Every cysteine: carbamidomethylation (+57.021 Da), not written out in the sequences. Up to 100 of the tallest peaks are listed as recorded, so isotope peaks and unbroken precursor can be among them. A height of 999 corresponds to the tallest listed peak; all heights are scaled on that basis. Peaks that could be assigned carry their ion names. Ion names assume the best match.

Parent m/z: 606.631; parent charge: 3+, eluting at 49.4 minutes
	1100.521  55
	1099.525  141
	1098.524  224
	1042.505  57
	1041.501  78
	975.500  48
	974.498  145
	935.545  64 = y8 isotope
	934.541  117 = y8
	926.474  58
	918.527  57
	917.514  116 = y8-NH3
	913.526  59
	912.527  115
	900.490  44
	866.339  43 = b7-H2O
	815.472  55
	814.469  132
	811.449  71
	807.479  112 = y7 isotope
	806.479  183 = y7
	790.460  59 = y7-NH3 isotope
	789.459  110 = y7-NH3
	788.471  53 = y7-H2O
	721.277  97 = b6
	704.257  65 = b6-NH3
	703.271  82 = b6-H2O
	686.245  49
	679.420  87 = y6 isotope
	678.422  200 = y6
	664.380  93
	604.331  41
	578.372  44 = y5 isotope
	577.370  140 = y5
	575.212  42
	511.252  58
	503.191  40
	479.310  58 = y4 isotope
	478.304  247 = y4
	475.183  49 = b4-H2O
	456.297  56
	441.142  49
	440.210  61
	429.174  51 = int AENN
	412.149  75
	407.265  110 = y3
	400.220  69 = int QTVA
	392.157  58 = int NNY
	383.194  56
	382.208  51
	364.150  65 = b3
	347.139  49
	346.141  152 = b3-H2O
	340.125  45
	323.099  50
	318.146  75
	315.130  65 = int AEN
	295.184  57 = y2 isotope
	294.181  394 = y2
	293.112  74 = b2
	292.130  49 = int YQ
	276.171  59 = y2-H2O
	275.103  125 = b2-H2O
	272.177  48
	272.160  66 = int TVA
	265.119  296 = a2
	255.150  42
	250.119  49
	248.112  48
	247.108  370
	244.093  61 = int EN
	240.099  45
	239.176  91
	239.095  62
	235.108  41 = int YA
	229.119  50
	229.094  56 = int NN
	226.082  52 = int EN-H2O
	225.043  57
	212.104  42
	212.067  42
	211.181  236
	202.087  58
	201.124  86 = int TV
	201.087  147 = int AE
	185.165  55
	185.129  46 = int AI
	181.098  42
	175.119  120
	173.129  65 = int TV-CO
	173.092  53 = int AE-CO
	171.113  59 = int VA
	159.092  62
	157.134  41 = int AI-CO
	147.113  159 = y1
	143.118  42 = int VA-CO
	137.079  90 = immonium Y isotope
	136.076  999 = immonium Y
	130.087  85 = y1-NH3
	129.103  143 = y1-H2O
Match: EYAENNYQQTVAIFK
Estimated confidence: confident
Mods: none; Molecular formula: C82H120N20O27; Calculated mass: 1816.8632 Da; Observed mass: 1816.871 Da; Residues the ladder does not order: E1-Y2, E4-N6

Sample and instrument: Enzyme: trypsin. The fragments were produced by HCD.